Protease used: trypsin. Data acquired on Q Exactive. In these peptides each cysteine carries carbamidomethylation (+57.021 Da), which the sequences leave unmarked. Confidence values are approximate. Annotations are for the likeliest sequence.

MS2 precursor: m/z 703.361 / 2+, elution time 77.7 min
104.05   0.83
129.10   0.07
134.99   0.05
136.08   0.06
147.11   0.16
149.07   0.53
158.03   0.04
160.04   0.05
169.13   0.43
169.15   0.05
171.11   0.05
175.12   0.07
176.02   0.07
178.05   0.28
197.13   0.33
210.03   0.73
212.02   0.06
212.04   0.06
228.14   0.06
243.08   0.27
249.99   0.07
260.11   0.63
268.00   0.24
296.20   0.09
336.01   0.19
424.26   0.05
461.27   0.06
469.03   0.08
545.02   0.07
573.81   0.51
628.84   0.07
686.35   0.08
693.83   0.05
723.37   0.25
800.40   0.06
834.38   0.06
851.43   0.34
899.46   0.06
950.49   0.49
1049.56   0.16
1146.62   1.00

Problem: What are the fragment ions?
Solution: 147.11 [y_1 +K]; 461.27 [y_4 +NVT]; 723.37 [y_6 +FD]; 851.43 [y_7 +Q]; 950.49 [y_8 +V]; 1049.56 [y_9 +V]; 1146.62 [y_10 +P]; 573.81 [y_10^2]; 260.11 [b_2 +MQ]; 129.10 [y_1-H2O]; 834.38 [y_7-NH3]; 628.84 [y_11-H2O^2]; 243.08 [b_2-NH3]; 169.13 [internal PV-CO]; 197.13 [internal PV]; 228.14 [internal VQ]; 296.20 [internal PVV]; 424.26 [internal QPVV]; 686.35 [internal PVVQFD]; 104.05 [M immonium]

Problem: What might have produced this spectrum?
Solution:
- MQPVVQFDNVTK (confidence 0.99)

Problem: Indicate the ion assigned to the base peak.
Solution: The peak at m/z 1146.62 is assigned to y_10, which represents the last 10 residues (PVVQFDNVTK), charge 1+.

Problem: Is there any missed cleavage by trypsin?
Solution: No missed cleavages.

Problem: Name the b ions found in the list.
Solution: b2.

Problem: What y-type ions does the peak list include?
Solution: y1, y4, y6, y7, y8, y9 and y10.